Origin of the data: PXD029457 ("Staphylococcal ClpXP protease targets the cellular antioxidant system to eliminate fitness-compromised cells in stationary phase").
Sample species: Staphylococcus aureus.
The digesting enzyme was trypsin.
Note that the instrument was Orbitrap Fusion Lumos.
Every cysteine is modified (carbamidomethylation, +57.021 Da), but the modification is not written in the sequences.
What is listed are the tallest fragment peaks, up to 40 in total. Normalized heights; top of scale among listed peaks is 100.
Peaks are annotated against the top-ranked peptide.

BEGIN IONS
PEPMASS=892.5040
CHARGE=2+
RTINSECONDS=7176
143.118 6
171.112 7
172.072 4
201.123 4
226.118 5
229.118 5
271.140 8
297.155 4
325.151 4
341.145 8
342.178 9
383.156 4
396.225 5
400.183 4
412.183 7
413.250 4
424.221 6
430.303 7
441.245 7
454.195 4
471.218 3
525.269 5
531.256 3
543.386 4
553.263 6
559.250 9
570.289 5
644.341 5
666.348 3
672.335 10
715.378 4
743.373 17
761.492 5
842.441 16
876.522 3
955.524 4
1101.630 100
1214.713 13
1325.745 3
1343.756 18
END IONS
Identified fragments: 430.30 = y4; 543.39 = y5 +L; 761.49 = y7 +AF; 876.52 = y8 +D; 1101.63 = y10 +PQ; 1214.71 = y11 +I; 1343.76 = y12 +E; 171.11 = b2 +AV; 342.18 = b4 +GN; 441.25 = b5 +V; 570.29 = b6 +E; 1325.75 = y12-H2O; 325.15 = b4-NH3; 424.22 = b5-NH3; 553.26 = b6-NH3; 666.35 = b7-NH3; 143.12 = a2; 413.25 = a5; 172.07 = GN internal; 201.12 = VE-CO internal; 226.12 = PQ internal; 229.12 = VE internal; 271.14 = VGN internal; 341.15 = PQD internal; 400.18 = GNVE internal; 412.18 = PQDA internal; 559.25 = PQDAF internal; 672.34 = PQDAFL internal
Sequence: AVGNVEIPQDAFLAVLK - very strong
Chemical formula: C82H134N20O24; Theoretical neutral mass: 1782.9880 Da; Explained intensity: 79%; Backbone bonds with an ion: 9 of 16; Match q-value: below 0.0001; Order not fixed by the main ion series: A1-V2, G3-N4, P8-Q9, A11-F12, A14-K17